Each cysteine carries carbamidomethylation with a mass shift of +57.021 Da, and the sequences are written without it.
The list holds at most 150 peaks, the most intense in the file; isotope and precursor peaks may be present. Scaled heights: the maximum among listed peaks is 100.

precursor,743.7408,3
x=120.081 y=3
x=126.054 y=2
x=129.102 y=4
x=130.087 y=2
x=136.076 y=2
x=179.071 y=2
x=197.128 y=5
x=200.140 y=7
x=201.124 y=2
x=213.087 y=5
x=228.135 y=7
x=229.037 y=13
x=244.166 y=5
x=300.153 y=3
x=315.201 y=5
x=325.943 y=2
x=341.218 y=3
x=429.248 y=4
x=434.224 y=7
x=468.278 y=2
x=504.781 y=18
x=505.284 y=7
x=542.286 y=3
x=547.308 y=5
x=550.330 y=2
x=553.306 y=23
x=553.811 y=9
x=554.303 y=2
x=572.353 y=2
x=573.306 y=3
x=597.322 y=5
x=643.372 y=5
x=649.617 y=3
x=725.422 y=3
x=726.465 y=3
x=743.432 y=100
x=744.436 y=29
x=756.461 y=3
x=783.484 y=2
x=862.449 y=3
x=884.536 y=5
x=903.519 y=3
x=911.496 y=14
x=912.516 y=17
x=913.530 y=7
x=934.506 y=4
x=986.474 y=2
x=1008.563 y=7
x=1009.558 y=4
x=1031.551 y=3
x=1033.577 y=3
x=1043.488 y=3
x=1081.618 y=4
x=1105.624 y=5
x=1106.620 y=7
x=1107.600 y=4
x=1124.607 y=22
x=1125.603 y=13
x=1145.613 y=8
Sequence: RPVFILGEPDPPPAATPVMPK (90%)
Molecular formula: C104H165N25O27S
Precursor error: -1.0 ppm
Protein: Microtubule-associated serine/threonine-protein kinase 3 (MAST3, O60307)
Residues: 807-827
Taxon: Homo sapiens
Neutral mass: 2228.201 Da
Order taken from the database: R1-L6, P9-D10, P13-M19, P20-K21
Fragment ions:
| m/z | ion |
|---|---|
| 120.081 | imm F |
| 129.102 | y1-H2O |
| 130.087 | y1-NH3 |
| 197.128 | int PV |
| 213.087 | int PD |
| 244.166 | y2 |
| 300.153 | int LGE |
| 504.781 | y10^2 |
| 505.284 | y10^2 iso1 |
| 553.306 | y11^2 |
| 553.811 | y11^2 iso1 |
| 554.303 | y5-NH3 |
| 726.465 | b6 |
| 783.484 | b7 |
| 884.536 | a8 |
| 911.496 | y9 |
| 912.516 | b8 |
| 1008.563 | y10 |
| 1009.558 | y10 iso1 |
| 1105.624 | y11 |
| 1107.600 | b10-NH3 |
| 1124.607 | b10 |
| 1125.603 | b10 iso1 |

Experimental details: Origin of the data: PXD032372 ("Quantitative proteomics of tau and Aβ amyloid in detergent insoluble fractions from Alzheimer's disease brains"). The biological source of the sample is Homo sapiens. The sample was digested using trypsin. Recorded with HCD fragmentation (instrument: Orbitrap Eclipse).